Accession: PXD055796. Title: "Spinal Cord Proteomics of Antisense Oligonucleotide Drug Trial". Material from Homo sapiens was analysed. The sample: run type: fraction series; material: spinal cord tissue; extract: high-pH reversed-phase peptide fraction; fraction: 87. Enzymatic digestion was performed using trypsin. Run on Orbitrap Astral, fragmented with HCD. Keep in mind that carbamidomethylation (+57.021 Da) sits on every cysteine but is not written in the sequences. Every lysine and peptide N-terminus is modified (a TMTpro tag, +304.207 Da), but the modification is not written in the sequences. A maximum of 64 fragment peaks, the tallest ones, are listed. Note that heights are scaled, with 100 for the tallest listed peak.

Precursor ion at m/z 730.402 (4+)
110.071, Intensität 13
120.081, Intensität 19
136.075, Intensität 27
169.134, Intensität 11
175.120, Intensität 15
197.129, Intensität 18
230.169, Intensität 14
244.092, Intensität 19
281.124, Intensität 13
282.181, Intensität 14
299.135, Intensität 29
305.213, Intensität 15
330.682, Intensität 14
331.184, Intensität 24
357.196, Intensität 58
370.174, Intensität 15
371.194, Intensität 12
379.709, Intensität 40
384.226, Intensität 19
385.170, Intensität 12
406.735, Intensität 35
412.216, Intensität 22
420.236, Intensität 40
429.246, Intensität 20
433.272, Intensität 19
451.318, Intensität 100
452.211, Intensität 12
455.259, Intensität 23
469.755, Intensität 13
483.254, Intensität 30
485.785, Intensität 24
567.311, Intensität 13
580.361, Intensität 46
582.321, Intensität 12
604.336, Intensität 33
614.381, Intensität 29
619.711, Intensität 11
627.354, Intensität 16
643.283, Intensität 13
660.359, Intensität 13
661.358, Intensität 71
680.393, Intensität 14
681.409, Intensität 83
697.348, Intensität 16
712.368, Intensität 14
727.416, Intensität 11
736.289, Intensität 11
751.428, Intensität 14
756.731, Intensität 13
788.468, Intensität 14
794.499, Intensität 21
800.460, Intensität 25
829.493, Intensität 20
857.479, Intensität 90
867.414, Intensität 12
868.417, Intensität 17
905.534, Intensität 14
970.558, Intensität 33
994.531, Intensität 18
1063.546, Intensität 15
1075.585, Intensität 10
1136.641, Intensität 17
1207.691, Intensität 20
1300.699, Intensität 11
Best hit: QGNGPVLVCAPSNIAVDQLTEK, confident
Monoisotopic mass: 2917.5828 Da; Explained intensity: 45%; Cleavages seen: 12 of 21; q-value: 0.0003; Protein: Regulator of nonsense transcripts 1 (UPF1, Q92900); Position in protein: 523-544
What each peak is:
110.071, Intensität 13 = n/a
120.081, Intensität 19 = n/a
136.075, Intensität 27 = n/a
169.134, Intensität 11 = n/a
175.120, Intensität 15 = n/a
197.129, Intensität 18 = n/a
230.169, Intensität 14 = n/a
244.092, Intensität 19 = n/a
281.124, Intensität 13 = internal PSN-H2O
282.181, Intensität 14 = n/a
299.135, Intensität 29 = internal PSN
305.213, Intensität 15 = whole tag
330.682, Intensität 14 = n/a
331.184, Intensität 24 = n/a
357.196, Intensität 58 = n/a
370.174, Intensität 15 = internal APSN
371.194, Intensität 12 = n/a
379.709, Intensität 40 = n/a
384.226, Intensität 19 = n/a
385.170, Intensität 12 = n/a
406.735, Intensität 35 = n/a
412.216, Intensität 22 = internal PSNI
420.236, Intensität 40 = n/a
429.246, Intensität 20 = n/a
433.272, Intensität 19 = b1
451.318, Intensität 100 = y1
452.211, Intensität 12 = n/a
455.259, Intensität 23 = n/a
469.755, Intensität 13 = n/a
483.254, Intensität 30 = internal PSNIA
485.785, Intensität 24 = n/a
567.311, Intensität 13 = n/a
580.361, Intensität 46 = y2
582.321, Intensität 12 = internal PSNIAV
604.336, Intensität 33 = b3
614.381, Intensität 29 = n/a
619.711, Intensität 11 = n/a
627.354, Intensität 16 = n/a
643.283, Intensität 13 = n/a
660.359, Intensität 13 = n/a
661.358, Intensität 71 = b4
680.393, Intensität 14 = n/a
681.409, Intensität 83 = y3
697.348, Intensität 16 = n/a
712.368, Intensität 14 = n/a
727.416, Intensität 11 = n/a
736.289, Intensität 11 = n/a
751.428, Intensität 14 = n/a
756.731, Intensität 13 = n/a
788.468, Intensität 14 = n/a
794.499, Intensität 21 = y4
800.460, Intensität 25 = n/a
829.493, Intensität 20 = n/a
857.479, Intensität 90 = b6
867.414, Intensität 12 = n/a
868.417, Intensität 17 = n/a
905.534, Intensität 14 = n/a
970.558, Intensität 33 = b7
994.531, Intensität 18 = n/a
1063.546, Intensität 15 = n/a
1075.585, Intensität 10 = n/a
1136.641, Intensität 17 = y7
1207.691, Intensität 20 = y8
1300.699, Intensität 11 = b10